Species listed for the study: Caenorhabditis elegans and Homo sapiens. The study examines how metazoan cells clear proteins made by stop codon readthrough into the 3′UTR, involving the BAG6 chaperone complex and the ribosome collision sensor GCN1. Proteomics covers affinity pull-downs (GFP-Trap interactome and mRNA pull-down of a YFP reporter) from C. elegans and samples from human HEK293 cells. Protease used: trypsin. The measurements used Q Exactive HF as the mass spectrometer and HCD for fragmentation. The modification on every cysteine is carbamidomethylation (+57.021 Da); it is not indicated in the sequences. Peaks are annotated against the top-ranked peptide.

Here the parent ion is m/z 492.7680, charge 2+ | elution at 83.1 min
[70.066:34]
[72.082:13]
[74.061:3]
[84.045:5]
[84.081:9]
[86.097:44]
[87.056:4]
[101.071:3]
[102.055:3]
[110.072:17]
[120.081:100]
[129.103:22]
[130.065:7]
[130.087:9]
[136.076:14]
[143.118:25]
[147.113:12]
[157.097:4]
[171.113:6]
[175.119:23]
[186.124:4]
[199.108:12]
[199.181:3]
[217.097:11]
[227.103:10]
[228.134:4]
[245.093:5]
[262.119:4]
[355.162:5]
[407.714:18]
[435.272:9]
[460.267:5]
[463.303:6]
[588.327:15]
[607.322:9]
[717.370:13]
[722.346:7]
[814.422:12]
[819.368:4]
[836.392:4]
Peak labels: 175.119 is y1 +R; 460.267 is y3 +WV; 588.327 is y4 +Q; 717.370 is y5 +E; 814.422 is y6 +P; 407.714 is y6^2+; 171.113 is b2 +GL; 143.118 is a2; 199.108 is int PE-28; 227.103 is int PE; 355.162 is int PEQ; 70.066 is imm. P; 72.082 is imm. V; 84.045 is imm. E-18; 86.097 is imm. L/I; 101.071 is imm. Q; 102.055 is imm. E
Proposed sequence: GLPEQWVR (0.98)
Modifications: none
Bonds covered: 5 of 7
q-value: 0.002
Organism: Caenorhabditis elegans
Neutral mass: 983.521 Da
Residues the ladder does not order: G1-L2, W6-V7